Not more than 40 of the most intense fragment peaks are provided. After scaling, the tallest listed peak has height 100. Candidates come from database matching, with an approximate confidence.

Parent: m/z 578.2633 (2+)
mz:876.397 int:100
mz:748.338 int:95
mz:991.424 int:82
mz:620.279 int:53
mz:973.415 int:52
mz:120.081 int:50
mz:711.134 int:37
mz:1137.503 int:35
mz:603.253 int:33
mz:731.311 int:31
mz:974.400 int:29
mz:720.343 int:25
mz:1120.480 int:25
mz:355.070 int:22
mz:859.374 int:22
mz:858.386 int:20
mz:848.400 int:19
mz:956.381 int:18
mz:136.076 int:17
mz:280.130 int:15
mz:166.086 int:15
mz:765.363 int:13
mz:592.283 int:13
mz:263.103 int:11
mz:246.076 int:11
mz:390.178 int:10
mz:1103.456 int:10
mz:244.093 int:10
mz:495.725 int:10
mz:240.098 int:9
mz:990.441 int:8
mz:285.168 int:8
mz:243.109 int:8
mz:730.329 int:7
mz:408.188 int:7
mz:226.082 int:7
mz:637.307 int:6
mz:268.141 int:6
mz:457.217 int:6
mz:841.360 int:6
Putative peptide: QRDGYQQNF
How sure: firm, 99%
Modified residues: none
Chemical formula: C49H70N16O17
Monoisotopic mass: 1154.5105 Da
Cleavages seen: 6 of 8
From protein: Caprin-1 (CAPRIN1, Q14444)
Protein positions: 666-674
Precursor neutral mass: 1154.512 Da
Assigned peaks:
mz:876.397 int:100 "b7"
mz:748.338 int:95 "b6"
mz:991.424 int:82 "?"
mz:620.279 int:53 "b5"
mz:973.415 int:52 "b8-NH3"
mz:120.081 int:50 "Imm-F"
mz:711.134 int:37 "?"
mz:1137.503 int:35 "?"
mz:603.253 int:33 "b5-NH3"
mz:731.311 int:31 "b6-NH3"
mz:974.400 int:29 "?"
mz:720.343 int:25 "a6"
mz:1120.480 int:25 "?"
mz:355.070 int:22 "?"
mz:859.374 int:22 "b7-NH3"
mz:858.386 int:20 "b7-H2O"
mz:848.400 int:19 "a7"
mz:956.381 int:18 "?"
mz:136.076 int:17 "Imm-Y"
mz:280.130 int:15 "y2"
mz:166.086 int:15 "y1"
mz:765.363 int:13 "?"
mz:592.283 int:13 "a5"
mz:263.103 int:11 "y2-NH3"
mz:246.076 int:11 "?"
mz:390.178 int:10 "y3-H2O"
mz:1103.456 int:10 "?"
mz:244.093 int:10 "?"
mz:495.725 int:10 "b8++"
mz:240.098 int:9 "?"
mz:990.441 int:8 "b8"
mz:285.168 int:8 "b2"
mz:243.109 int:8 "internal QN"
mz:730.329 int:7 "b6-H2O"
mz:408.188 int:7 "y3"
mz:226.082 int:7 "?"
mz:637.307 int:6 "?"
mz:268.141 int:6 "b2-NH3"
mz:457.217 int:6 "b4"
mz:841.360 int:6 "?"

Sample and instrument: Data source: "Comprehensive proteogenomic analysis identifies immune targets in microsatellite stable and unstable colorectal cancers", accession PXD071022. The sample comes from Homo sapiens. Sample details: material: primary tumor tissue (colon); clinical group: colorectal adenocarcinoma; extract: HLA class I peptides (W6/32 immunoprecipitation). No enzymatic digestion preceded the measurement of these peptides. MS instrument: Orbitrap Ascend.